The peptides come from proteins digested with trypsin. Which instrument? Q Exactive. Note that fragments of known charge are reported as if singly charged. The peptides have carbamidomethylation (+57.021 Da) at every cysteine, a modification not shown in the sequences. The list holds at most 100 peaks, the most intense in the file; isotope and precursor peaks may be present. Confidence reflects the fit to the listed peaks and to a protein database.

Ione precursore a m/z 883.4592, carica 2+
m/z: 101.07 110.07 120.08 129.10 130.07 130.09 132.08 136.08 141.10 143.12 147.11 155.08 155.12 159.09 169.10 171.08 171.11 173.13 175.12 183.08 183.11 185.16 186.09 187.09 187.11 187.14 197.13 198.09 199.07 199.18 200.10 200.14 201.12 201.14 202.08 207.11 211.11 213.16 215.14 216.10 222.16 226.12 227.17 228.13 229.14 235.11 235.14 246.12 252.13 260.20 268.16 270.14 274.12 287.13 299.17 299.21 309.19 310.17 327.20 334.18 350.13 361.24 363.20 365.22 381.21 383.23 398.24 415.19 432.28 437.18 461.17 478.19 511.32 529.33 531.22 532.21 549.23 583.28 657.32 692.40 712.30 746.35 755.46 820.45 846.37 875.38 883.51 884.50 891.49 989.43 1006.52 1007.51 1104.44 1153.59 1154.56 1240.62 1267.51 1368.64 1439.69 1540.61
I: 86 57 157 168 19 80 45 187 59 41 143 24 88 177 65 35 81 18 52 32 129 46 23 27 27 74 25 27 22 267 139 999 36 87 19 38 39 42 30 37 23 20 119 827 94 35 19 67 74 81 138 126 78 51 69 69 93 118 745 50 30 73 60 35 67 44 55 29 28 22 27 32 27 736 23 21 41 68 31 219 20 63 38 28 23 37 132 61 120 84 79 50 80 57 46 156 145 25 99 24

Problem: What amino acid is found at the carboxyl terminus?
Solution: Lysine (K).

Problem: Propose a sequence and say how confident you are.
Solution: NLVAQSFDAQYPATLK (99%)

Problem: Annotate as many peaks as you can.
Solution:
| m/z | ion |
|---|---|
| 101.07 | imm(Q) |
| 120.08 | imm(F) |
| 129.10 | y1-H2O |
| 130.09 | y1-NH3 |
| 136.08 | imm(Y) |
| 141.10 | int(PA-CO) |
| 143.12 | int(VA-CO) |
| 147.11 | y1 |
| 169.10 | int(PA) |
| 171.11 | int(VA) |
| 185.16 | int(LV-CO) |
| 187.14 | int(TL-CO) |
| 197.13 | int(TL-H2O) |
| 198.09 | int(QS-H2O) |
| 200.10 | int(AQ) |
| 200.14 | a2 |
| 201.14 | a2 13C |
| 207.11 | int(SF-CO) |
| 211.11 | b2-NH3 |
| 213.16 | int(LV) |
| 215.14 | int(TL) |
| 216.10 | int(QS) |
| 228.13 | b2 |
| 229.14 | b2 13C |
| 235.11 | int(SF) |
| 252.13 | int(PAT-H2O) |
| 260.20 | y2 |
| 270.14 | int(PAT) |
| 287.13 | int(AQS) |
| 299.17 | int(VAQ) |
| 299.21 | a3 |
| 309.19 | b3-H2O |
| 310.17 | b3-NH3 |
| 327.20 | b3 |
| 350.13 | int(SFD) |
| 361.24 | y3 |
| 381.21 | b4-NH3 |
| 383.23 | int(PATL) |
| 398.24 | b4 |
| 432.28 | y4 |
| 478.19 | int(QSFD) |
| 511.32 | y5-H2O |
| 529.33 | y5 |
| 692.40 | y6 |
| 820.45 | y7 |
| 891.49 | y8 |
| 1006.52 | y9 |
| 1153.59 | y10 |
| 1240.62 | y11 |

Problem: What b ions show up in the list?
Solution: b2, b3 and b4.

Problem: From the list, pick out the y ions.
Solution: y1, y2, y3, y4, y5, y6, y7, y8, y9, y10 and y11.

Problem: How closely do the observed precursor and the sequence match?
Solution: The calculated m/z comes out at 883.4596, for an error of -0.5 ppm.